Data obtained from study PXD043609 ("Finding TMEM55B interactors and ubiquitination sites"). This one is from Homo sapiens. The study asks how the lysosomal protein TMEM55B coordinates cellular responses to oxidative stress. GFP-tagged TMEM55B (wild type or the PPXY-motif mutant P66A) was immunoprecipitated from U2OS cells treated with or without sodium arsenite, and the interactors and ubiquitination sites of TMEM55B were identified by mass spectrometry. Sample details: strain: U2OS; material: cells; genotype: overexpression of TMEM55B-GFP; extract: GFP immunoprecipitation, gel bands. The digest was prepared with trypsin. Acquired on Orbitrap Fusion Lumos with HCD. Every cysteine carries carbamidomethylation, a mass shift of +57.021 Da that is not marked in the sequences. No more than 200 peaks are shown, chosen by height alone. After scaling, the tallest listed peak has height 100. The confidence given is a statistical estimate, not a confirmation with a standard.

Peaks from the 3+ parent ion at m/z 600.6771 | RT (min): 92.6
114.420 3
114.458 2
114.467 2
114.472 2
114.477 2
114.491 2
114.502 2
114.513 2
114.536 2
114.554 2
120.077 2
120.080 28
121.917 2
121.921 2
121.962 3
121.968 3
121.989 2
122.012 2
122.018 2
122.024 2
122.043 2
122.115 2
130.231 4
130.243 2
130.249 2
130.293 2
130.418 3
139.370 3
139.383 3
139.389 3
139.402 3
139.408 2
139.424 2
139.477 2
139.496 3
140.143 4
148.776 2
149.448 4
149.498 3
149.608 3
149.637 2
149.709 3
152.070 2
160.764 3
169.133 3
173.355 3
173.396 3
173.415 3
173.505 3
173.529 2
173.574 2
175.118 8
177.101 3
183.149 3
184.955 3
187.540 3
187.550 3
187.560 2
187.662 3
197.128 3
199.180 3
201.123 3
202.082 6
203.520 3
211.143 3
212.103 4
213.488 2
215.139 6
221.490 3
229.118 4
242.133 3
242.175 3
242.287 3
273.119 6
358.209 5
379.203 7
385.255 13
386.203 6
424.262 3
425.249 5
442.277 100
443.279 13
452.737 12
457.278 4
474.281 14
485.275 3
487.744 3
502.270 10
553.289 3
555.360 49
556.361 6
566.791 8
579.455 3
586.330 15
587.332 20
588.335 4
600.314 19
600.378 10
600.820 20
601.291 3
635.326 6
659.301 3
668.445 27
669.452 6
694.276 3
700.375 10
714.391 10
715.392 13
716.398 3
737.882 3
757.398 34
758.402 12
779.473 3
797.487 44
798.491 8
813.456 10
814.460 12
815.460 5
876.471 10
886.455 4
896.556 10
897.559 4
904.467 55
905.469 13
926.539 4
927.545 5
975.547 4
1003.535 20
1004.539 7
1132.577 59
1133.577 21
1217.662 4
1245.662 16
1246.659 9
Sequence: RGIFPEGFVELLGPLR, firm, 99%
PTMs: none
Chemical formula: C85H134N22O21
Intensity explained: 64%
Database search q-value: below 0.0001
Source protein: Dynamin-binding protein (DNMBP, Q6XZF7)
Position in protein: 191-206
Species: Homo sapiens
Precursor neutral mass: 1799.009 Da
Annotated peaks:
- 442.277: y4
- 1132.577: b10
- 904.467: b8
- 555.360: y5
- 797.487: y7
- 757.398: b7
- 120.080: imm(F)
- 668.445: y6
- 1133.577: b10 M+1
- 1003.535: b9
- 1245.662: b11
- 474.281: b4
- 385.255: y3
- 443.279: y4 M+1
- 905.469: b8 M+1
- 758.402: b7 M+1
- 452.737: b8++
- 876.471: a8
- 502.270: b9++
- 813.456: b15++
- 700.375: b6
- 896.556: y8
- 1246.659: b11 M+1
- 175.118: y1
- 798.491: y7 M+1
- 566.791: b10++
- 1004.539: b9 M+1
- 379.203: b7++
- 556.361: y5 M+1
- 669.452: y6 M+1
- 425.249: y4-NH3
- 1217.662: a11
- 886.455: b8-H2O
- 229.118: int. VE
- 897.559: y8 M+1
- 659.301: int. PEGFVE
- 211.143: int. PL
- 779.473: y7-H2O
- 201.123: int. VE-CO
- 183.149: int. PL-CO